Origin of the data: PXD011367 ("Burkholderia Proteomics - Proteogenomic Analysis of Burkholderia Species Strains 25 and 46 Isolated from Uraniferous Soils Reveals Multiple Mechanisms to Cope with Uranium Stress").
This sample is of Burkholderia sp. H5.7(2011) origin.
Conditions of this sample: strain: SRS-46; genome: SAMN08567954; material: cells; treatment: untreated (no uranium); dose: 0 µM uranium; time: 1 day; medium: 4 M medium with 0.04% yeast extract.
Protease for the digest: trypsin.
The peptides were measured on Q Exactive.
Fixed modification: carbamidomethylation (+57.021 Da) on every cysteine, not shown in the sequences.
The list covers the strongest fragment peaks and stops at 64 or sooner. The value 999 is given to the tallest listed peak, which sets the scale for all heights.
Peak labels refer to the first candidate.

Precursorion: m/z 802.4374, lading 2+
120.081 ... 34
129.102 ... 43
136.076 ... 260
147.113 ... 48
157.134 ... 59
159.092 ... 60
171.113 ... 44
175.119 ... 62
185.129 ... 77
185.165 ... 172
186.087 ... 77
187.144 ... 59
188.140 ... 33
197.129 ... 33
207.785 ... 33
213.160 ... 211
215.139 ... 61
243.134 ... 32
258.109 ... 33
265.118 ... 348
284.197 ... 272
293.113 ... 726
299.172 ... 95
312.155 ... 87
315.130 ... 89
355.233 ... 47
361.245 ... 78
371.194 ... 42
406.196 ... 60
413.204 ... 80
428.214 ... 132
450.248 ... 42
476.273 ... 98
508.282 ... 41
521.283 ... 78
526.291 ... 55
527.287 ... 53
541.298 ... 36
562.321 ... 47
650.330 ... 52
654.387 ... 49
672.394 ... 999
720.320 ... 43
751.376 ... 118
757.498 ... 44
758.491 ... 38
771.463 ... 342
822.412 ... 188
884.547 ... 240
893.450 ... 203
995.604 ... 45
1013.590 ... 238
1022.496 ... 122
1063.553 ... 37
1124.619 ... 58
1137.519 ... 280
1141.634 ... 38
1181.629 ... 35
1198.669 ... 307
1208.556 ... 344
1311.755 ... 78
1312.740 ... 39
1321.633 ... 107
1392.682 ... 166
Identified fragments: [(147.113, "y1 +K"), (361.245, "y3 +TL"), (476.273, "y4 +D"), (672.394, "y6 +PV"), (771.463, "y7 +V"), (884.547, "y8 +I"), (1013.590, "y9 +E"), (1198.669, "y11 +GQ"), (1311.755, "y12 +I"), (293.113, "b2 +YE"), (406.196, "b3 +I"), (720.320, "b6 +GQE"), (129.102, "y1-H2O"), (654.387, "y6-H2O"), (1124.619, "y10-NH3"), (562.321, "y10-H2O++"), (265.118, "a2"), (171.113, "internal-IG"), (185.165, "internal-IV-CO"), (186.087, "internal-GQ"), (187.144, "internal-TL-CO"), (197.129, "internal-VP"), (213.160, "internal-IV"), (215.139, "internal-TL"), (243.134, "internal-EI"), (258.109, "internal-QE"), (299.172, "internal-IGQ"), (312.155, "internal-PVD"), (315.130, "internal-GQE"), (371.194, "internal-QEI"), (413.204, "internal-PVDT"), (428.214, "internal-EIGQ"), (526.291, "internal-PVDTL"), (136.076, "imm. Y")]
Peptide call: YEIGQEIVPVDTLK
Estimated confidence: 99%
PTMs: none
Theoretical neutral mass: 1602.8505 Da
Precursor error: +6.1 ppm
Matched intensity: 66%
Backbone bonds with an ion: 9 of 13